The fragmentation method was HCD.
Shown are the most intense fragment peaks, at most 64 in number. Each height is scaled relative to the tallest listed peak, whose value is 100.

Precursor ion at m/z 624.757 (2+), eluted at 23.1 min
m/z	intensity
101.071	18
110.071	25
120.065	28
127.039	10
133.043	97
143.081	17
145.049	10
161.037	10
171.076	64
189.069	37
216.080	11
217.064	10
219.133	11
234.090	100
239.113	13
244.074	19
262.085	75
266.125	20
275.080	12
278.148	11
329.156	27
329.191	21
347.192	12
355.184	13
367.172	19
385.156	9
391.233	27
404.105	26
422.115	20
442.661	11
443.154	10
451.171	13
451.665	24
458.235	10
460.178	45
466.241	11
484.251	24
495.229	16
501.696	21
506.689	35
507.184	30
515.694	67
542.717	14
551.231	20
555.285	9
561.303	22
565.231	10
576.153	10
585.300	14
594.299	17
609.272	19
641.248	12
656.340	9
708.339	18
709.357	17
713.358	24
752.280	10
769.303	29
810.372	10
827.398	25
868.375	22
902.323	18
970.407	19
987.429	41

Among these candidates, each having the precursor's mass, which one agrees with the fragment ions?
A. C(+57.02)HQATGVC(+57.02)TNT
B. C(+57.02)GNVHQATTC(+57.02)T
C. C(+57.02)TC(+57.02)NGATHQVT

C, sequence C(+57.02)TC(+57.02)NGATHQVT.

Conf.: 0.99
Fragment ions: immonium Q (101.071), immonium H (110.071), y1 (120.065), a1 (133.043), y2 (219.133), a2 (234.090), int(TH) (239.113), b2-H2O (244.074), b2 (262.085), int(HQ) (266.125), int(C(+57.02)N) (275.080), y3 (347.192), int(THQ) (367.172), b3-H2O (404.105), b3 (422.115), b8-H2O++ (442.661), b8-NH3++ (443.154), b8++ (451.665), y4-H2O (466.241), y4 (484.251), b9-H2O++ (506.689), b9-NH3++ (507.184), b9++ (515.694), b10++ (565.231), b5-NH3 (576.153), y5 (585.300), y6 (656.340), y7 (713.358), y8-NH3 (810.372), y8 (827.398), b8 (902.323), y9-NH3 (970.407), y9 (987.429)